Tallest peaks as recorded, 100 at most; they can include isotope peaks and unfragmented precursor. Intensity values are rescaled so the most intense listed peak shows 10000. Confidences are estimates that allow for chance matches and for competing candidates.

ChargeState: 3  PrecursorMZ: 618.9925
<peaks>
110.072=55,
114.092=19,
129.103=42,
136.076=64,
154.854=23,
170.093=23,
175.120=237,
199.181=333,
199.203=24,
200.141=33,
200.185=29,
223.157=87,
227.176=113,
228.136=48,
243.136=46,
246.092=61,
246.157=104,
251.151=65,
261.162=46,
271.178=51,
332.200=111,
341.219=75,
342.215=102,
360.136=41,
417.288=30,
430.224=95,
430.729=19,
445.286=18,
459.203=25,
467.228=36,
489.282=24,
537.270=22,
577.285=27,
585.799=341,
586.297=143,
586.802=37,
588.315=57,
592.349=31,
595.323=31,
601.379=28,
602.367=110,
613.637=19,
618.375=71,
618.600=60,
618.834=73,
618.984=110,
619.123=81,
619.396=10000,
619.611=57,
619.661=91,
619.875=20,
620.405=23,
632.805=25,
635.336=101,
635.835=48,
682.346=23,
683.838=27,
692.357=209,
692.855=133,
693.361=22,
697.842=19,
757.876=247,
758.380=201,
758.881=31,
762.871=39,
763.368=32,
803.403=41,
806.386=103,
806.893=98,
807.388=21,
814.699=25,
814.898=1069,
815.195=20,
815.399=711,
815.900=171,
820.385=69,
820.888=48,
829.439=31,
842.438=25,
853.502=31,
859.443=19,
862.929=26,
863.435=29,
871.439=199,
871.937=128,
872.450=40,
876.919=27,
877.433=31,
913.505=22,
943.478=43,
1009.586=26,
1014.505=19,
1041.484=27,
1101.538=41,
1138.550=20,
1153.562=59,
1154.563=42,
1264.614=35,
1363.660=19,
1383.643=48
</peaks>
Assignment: IINMNVPVDRDNVEAR
How sure: 99%
Next best: -
Mass error: +7.5 ppm
Bonds covered: 11 of 15
Source protein: Heat shock protein, Hsp20 family (DVU_2441, Q729B1)
Location: 96-111
Protein's organism: Nitratidesulfovibrio vulgaris
Observed mass: 1853.956 Da
Stretches of unproven order: V8-D9, R10-D11, N12-E14
Matched peaks:
y1 175.12
a2 199.18
int IN-CO 200.14
a2 iso1 200.19
b2 227.18
int IN 228.14
int NM 246.09
y2 246.16
b3 341.22
int NMN 360.14
y7^2+ 430.22
y7^2+ iso1 430.73
int NMNV 459.20
y9^2+ 537.27
y10-NH3^2+ 577.29
y10^2+ 585.80
y10^2+ iso1 586.30
y10^2+ iso2 586.80
y5 588.32
y11^2+ 635.34
y11^2+ iso1 635.84
b12-H2O^2+ 682.35
y12-NH3^2+ 683.84
y12^2+ 692.36
y12^2+ iso1 692.86
y12^2+ iso2 693.36
y13^2+ 757.88
y13^2+ iso1 758.38
y13^2+ iso2 758.88
y14-NH3^2+ 806.39
y14-NH3^2+ iso1 806.89
y14-NH3^2+ iso2 807.39
y14^2+ 814.90
y14^2+ iso1 815.40
y14^2+ iso2 815.90
y7 859.44
y15-NH3^2+ 862.93
y15-NH3^2+ iso1 863.44
y15^2+ 871.44
y15^2+ iso1 871.94
y10-NH3 1153.56
y10-NH3 iso1 1154.56
Further peaks fit a co-eluting peptide: HIIEVYSANAYKYER, charge 3, m/z 619.32; its peaks: b2 251.15, y3 467.23, b5 592.35, y4 595.32, y8 1014.51, y9 1101.54

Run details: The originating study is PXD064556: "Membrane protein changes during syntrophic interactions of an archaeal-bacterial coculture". Species in the dataset: Nitratidesulfovibrio vulgaris str. Hildenborough and Methanococcus maripaludis S2. Sample conditions: material: whole cells; medium: CCMA medium, anaerobic, 37 °C; time: stationary phase. Proteins were subjected to digestion with trypsin. For these measurements the instrument was Orbitrap Exploris 480 and fragmentation was done by HCD.